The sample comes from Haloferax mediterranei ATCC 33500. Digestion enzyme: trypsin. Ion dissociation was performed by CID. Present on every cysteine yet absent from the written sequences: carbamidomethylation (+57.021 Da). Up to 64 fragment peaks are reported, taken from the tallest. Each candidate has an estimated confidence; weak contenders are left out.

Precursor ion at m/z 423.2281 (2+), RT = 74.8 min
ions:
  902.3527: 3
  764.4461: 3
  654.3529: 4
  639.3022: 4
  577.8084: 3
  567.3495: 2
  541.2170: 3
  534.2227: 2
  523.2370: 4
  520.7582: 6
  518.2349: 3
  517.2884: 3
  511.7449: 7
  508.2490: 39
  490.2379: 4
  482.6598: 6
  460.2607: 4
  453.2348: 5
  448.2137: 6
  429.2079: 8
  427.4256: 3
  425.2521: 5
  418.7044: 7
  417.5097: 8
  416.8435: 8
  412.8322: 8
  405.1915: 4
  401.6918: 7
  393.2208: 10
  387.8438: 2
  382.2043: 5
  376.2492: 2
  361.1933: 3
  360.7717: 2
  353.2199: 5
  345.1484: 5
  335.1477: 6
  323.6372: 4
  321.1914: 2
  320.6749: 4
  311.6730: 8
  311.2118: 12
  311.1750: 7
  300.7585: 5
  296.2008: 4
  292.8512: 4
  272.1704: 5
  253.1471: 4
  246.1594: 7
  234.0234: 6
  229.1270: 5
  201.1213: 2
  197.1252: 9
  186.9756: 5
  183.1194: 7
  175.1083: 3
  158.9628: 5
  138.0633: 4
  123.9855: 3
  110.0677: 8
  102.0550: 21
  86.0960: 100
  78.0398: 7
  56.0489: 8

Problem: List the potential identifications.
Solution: [Gln->pyro-Glu]-QLIDFAR (prob. 95%)

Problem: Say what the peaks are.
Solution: y2 at 246.1594, y3 at 393.2208, y4 at 508.2490, y5^2 at 311.1750, b4 at 453.2348, y2-NH3 at 229.1270, y4-H2O at 490.2379, a2 at 197.1252, imm(L/I) at 86.0960

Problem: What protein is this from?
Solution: Proteasome subunit alpha (psmA, I3R3K5), residues 89 to 95.

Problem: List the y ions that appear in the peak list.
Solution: y2, y3, y4 and y5.

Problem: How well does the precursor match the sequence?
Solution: The deviation from the calculated m/z of 423.2294 is -3.1 ppm.

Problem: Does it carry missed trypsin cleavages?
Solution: The peptide contains none.